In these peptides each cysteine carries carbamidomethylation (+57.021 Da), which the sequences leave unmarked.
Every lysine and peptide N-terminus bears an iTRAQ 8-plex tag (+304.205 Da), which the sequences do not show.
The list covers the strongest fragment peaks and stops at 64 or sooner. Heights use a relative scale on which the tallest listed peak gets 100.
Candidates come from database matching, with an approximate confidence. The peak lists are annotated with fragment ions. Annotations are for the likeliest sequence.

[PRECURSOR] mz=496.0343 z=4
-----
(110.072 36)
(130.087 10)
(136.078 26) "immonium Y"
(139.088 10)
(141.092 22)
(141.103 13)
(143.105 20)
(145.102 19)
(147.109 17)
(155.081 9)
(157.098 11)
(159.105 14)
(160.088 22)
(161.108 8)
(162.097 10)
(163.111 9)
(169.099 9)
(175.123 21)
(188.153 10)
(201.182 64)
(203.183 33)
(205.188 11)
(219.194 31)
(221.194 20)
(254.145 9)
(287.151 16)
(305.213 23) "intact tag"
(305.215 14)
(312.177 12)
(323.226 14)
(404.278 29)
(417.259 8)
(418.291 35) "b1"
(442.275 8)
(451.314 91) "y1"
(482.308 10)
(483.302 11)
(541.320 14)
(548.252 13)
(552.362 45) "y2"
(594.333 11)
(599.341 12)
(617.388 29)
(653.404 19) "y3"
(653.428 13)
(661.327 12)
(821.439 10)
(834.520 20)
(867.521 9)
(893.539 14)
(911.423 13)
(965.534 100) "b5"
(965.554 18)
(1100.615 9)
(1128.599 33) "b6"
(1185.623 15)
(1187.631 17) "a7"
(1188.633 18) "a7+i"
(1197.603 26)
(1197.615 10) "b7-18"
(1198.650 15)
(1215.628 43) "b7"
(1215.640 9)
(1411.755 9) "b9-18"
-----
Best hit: IFREDYSITTK
Estimated probability: 99%
Share of listed intensity explained: 36% | Bonds covered: 7 of 10 | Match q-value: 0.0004 | Protein match: Probable ATP-dependent RNA helicase DDX23 (Ddx23, D3Z0M9) | Protein positions: 371-381 | Taxon: Mus musculus | Measured neutral mass: 1980.108 Da

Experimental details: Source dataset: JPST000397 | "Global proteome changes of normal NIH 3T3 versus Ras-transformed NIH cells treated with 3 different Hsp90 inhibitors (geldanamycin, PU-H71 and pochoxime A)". Taxon: Mus musculus. Sample details: material: cultured fibroblast cells; time: 24 h treatment; medium: DMEM with 10% fetal bovine serum; mixed in run: normal NIH-3T3 and Ras-transformed NIH-3T3 cells treated with vehicle (DMSO), geldanamycin, PU-H71 or pochoxime A. The proteins had been digested by trypsin. The peptides were measured on TripleTOF 5600.